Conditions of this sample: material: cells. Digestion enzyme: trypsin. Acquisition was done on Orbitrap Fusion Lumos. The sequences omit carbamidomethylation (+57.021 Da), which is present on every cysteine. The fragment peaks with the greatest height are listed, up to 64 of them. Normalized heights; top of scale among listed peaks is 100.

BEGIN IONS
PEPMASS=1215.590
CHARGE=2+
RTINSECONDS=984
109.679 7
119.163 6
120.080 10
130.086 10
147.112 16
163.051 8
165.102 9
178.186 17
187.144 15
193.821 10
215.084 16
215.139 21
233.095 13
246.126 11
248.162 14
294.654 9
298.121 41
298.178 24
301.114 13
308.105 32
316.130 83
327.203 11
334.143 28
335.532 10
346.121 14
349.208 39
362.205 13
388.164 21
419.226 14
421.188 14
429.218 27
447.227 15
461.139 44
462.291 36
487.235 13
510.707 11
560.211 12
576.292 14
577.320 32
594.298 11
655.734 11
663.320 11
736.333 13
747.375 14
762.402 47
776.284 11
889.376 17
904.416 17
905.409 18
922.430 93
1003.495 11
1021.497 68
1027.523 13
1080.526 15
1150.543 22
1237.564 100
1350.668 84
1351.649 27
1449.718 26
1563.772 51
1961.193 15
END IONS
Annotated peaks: y11 1237.56; y8 922.43; y12 1350.67; b3-H2O 316.13; y9 1021.50; y14 1563.77; y7 762.40; y3 349.21; y4 462.29; int(FC) 308.11; y5 577.32; b3 334.14; b4-H2O 429.22; y13 1449.72; y10 1150.54; int(TL) 215.14; int(CIN) 388.16; y8-NH3 905.41; y8-H2O 904.42; y1 147.11; b2-H2O 215.08; int(TL-CO) 187.14; b4 447.23; b9 1080.53; int(CGQ) 346.12; y2 248.16; b5-H2O 576.29; int(LFC) 421.19; int(TLF) 362.21; b2 233.10; int(CINV) 487.24; int(GQD) 301.11; y9-H2O 1003.50; b5 594.30; int(INV) 327.20; y1-NH3 130.09; immonium F 120.08
Rank 1: MTTLFCINVLSEVCGQDITTK - 99%
Theoretical neutral mass: 2429.1641 Da | Backbone bonds with an ion: 17 of 20 | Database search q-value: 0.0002 | Residues whose order the peaks leave open: M1-T2, C6-I7, G15-Q16